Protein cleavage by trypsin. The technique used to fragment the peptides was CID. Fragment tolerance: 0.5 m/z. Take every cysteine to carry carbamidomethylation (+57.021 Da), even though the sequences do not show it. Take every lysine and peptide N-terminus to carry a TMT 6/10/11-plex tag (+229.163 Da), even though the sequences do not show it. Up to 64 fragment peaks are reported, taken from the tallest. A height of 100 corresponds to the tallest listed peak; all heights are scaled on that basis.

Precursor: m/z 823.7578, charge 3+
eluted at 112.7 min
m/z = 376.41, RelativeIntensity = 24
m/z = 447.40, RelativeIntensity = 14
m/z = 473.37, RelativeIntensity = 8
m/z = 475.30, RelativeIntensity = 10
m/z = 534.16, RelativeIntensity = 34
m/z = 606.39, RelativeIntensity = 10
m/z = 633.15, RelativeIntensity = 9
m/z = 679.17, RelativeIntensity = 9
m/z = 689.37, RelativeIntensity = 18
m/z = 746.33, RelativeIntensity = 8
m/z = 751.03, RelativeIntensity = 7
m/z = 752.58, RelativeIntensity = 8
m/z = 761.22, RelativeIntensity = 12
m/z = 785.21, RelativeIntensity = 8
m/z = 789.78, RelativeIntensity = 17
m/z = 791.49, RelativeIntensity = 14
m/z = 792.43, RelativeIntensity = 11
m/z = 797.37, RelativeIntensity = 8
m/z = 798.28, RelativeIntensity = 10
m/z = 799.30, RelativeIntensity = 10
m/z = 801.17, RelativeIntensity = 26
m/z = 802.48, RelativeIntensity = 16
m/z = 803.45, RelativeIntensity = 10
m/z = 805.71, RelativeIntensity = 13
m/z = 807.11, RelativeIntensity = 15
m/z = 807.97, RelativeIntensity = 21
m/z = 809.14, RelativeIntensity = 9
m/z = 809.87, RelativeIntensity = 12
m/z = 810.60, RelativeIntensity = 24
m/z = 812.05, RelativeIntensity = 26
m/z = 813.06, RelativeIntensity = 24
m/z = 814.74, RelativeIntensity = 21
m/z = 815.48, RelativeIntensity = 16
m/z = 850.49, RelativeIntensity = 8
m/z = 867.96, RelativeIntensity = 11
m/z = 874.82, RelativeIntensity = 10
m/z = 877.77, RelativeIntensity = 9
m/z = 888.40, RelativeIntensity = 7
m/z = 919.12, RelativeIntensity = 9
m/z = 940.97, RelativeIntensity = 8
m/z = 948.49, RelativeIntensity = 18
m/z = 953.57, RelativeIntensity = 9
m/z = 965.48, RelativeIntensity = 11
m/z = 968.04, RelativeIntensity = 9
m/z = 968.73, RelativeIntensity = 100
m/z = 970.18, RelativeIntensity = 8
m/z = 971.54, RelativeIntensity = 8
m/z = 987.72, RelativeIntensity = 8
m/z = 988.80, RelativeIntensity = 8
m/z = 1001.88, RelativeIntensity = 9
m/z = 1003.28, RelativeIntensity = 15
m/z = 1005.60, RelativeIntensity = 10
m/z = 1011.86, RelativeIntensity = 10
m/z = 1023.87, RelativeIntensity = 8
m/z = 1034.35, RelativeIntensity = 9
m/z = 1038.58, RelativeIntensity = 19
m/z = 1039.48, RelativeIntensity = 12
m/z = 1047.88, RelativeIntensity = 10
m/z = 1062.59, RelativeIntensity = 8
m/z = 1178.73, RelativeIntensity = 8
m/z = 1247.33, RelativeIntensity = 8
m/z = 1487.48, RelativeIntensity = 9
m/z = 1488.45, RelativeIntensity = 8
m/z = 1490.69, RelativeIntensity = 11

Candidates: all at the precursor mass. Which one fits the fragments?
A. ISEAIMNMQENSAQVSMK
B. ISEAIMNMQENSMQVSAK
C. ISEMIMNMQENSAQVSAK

Option B, ISEAIMNMQENSMQVSAK. Matched b and y ions per candidate: 6 for A, 10 for B and 7 for C.

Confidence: 0.99
Explained peaks: [(376.41, "y(1)"), (447.40, "y(2)"), (534.16, "y(3)"), (633.15, "y(4)"), (746.33, "b(11)^2"), (761.22, "y(5)"), (798.28, "y(12)^2"), (919.12, "b(14)^2"), (968.73, "b(15)^2"), (971.54, "b(7)-17"), (1038.58, "b(17)-18^2"), (1047.88, "b(17)^2"), (1490.69, "b(11)")]